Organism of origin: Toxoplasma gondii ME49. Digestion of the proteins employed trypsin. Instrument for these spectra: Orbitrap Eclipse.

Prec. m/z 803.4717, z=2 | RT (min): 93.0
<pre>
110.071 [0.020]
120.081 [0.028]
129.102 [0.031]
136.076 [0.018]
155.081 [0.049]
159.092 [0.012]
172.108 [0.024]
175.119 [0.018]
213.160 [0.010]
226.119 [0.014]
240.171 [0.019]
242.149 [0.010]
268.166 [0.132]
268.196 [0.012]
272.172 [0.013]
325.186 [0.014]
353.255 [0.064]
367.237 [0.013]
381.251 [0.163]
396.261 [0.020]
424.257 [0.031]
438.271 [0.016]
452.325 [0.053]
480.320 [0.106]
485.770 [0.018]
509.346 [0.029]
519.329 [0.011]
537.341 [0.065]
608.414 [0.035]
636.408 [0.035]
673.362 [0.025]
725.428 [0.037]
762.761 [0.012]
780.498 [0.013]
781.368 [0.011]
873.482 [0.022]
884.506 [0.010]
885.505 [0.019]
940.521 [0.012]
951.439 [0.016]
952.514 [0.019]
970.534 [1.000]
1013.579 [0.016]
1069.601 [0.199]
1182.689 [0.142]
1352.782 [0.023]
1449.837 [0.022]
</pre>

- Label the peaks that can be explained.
  129.102 = a2 | 155.081 = PG internal | 175.119 = y1 | 213.160 = LV internal | 268.166 = PGL internal | 272.172 = y2 | 367.237 = VPGL internal | 381.251 = PGLL internal | 396.261 = a5 | 424.257 = b5 | 480.320 = PGLLV internal | 485.770 = y10++ | 509.346 = a6 | 519.329 = b6-H2O | 537.341 = b6 | 608.414 = a7 | 636.408 = b7 | 673.362 = y7 | 725.428 = y15++ | 873.482 = y9 | 952.514 = y10-H2O | 970.534 = y10 | 1069.601 = y11 | 1182.689 = y12 | 1352.782 = y14 | 1449.837 = y15

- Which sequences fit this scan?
  GVPGLLVPSLGGLSSPR, confident

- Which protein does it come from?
  Sec7 domain-containing protein (TGME49_232190, A0A125YQ40), residues 2093 to 2109.

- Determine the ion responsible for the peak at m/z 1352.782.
  The peak at m/z 1352.782 is assigned to y14, which represents the last 14 residues (GLLVPSLGGLSSPR), charge 1+.

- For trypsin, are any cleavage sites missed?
  No missed sites.